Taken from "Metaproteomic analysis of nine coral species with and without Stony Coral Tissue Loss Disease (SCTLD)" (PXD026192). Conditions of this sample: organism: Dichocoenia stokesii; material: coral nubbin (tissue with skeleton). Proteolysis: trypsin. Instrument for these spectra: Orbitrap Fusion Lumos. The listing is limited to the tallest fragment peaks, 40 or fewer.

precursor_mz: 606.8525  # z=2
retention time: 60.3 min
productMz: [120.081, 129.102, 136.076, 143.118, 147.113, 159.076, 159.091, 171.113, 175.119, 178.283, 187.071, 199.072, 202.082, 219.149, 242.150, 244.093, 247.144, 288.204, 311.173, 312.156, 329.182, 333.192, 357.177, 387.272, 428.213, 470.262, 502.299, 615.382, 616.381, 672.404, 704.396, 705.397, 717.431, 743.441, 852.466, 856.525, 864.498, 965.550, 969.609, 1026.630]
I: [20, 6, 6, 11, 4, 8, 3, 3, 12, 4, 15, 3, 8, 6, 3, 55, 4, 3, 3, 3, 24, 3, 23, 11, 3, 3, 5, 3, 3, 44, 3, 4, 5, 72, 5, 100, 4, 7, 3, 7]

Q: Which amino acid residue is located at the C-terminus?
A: Arginine, written R.

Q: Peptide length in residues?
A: The peptide is 12 residues long.

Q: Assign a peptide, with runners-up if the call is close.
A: DAGIIAGIN(deam)VLR (99%)

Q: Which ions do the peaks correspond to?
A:
  175.119 y1
  288.204 y2
  387.272 y3
  502.299 y4
  615.382 y5
  672.404 y6
  743.441 y7
  856.525 y8
  969.609 y9
  1026.630 y10
  187.071 b2
  244.093 b3
  357.177 b4
  470.262 b5
  159.076 a2
  329.182 a4
  143.118 int GI-CO
  171.113 int GI
  242.150 int AGI

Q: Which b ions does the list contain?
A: b2, b3, b4 and b5.

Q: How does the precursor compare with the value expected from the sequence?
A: Calculation gives m/z 606.8510, hence an error of +2.5 ppm.

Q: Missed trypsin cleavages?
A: No missed cleavages.